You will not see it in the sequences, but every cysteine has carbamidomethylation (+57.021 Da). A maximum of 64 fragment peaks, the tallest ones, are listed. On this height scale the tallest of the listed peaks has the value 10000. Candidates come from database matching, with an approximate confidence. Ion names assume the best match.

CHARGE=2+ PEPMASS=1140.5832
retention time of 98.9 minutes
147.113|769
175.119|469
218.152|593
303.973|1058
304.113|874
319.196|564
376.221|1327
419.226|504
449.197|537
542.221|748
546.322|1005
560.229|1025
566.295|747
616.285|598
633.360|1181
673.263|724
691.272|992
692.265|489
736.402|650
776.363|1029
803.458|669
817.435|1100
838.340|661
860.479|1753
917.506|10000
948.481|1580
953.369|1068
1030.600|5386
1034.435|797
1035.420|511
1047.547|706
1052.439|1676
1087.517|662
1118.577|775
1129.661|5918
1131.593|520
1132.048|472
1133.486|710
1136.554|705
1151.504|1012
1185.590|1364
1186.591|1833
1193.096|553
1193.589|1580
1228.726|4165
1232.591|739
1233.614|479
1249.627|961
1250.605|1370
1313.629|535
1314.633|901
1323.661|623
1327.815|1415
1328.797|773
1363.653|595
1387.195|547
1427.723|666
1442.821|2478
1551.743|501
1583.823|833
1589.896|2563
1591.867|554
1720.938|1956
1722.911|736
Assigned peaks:
* 147.113 = y1 +K
* 218.152 = y2 +A
* 376.221 = y4 +SA
* 546.322 = y6 +GL
* 633.360 = y7 +S
* 803.458 = y9 +GI
* 860.479 = y10 +G
* 917.506 = y11 +G
* 1030.600 = y12 +I
* 1129.661 = y13 +V
* 1228.726 = y14 +V
* 1327.815 = y15 +V
* 1442.821 = y16 +D
* 1589.896 = y17 +F
* 1720.938 = y18 +M
* 304.113 = b3 +TSD
* 560.229 = b6 +AGQ
* 691.272 = b7 +M
* 838.340 = b8 +F
* 953.369 = b9 +D
* 1052.439 = b10 +V
* 1151.504 = b11 +V
* 1363.653 = b13 +VI
* 542.221 = b6-H2O
* 673.263 = b7-H2O
* 1034.435 = b10-H2O
* 1035.420 = b10-NH3
* 1133.486 = b11-H2O
* 1131.593 = parent-H2O 2+
* 1132.048 = parent-NH3 2+
Interpretation: TSDAGQMFDVVVIGGGISGLSAAK (confident)
Mods: none; Elemental formula: C98H162N26O34S; Calculated monoisotopic mass: 2279.1467 Da; Bonds covered: 16 of 23; Protein: Amine oxidase [flavin-containing] A (MAOA, P21398); Residues: 7-30; Taxon: Bos taurus

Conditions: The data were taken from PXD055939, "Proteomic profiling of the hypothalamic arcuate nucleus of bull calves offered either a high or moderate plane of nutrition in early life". Organism(s): Bos taurus. Recorded for this sample: material: hypothalamic arcuate nucleus. Proteolysis: trypsin. MS/MS on Q Exactive HF, fragmentation by HCD.